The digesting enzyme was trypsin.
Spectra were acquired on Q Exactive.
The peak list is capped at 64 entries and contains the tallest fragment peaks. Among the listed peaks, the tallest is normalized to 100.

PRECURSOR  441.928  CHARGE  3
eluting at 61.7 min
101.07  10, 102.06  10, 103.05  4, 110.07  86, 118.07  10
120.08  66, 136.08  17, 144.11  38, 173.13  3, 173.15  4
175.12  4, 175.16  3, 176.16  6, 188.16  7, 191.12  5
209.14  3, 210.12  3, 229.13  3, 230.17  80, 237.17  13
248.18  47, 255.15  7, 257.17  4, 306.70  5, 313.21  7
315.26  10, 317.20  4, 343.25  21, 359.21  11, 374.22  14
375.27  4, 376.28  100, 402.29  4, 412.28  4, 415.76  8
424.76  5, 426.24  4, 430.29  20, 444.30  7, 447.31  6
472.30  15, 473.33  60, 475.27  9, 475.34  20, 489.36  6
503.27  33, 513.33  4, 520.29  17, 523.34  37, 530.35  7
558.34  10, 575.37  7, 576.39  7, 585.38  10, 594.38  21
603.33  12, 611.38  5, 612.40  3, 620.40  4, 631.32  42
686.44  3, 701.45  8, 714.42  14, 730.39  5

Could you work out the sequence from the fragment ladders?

The precursor sits at m/z 441.928 with charge 3+, so the neutral mass is 1322.762 Da.

y series, read from the C-terminus, beginning at water plus a proton (19.018):
y1 376.28: +357.26 = K(+229.16)
y2 523.34: +147.06 = F
y3 594.38: +71.04 = A
What is left from the last y ion to MH+: 729.39 = an unassigned stretch

Here is the b series, read from the N-terminus and starting from a proton (1.007):
b1 317.20: +316.19 = S with the terminal +229.16
b2 374.22: +57.02 = G
b3 503.27: +129.05 = E
b4 631.32: +128.05 = Q
b5 730.39: +99.07 = V
The last b ion falls 575.37 short of MH+ minus water, which corresponds to an unassigned stretch

The matched peptide is [+229.1629]-SGEQVAFK[+229.1629], calculated mass 1322.760 Da.

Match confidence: confident, 99%
Fragment ions:
* 101.07 = imm Q
* 102.06 = imm E
* 120.08 = imm F
* 230.17 = intact tag
* 317.20 = b1
* 374.22 = b2
* 376.28 = y1
* 475.27 = a3
* 503.27 = b3
* 523.34 = y2
* 594.38 = y3
* 603.33 = a4
* 631.32 = b4
* 730.39 = b5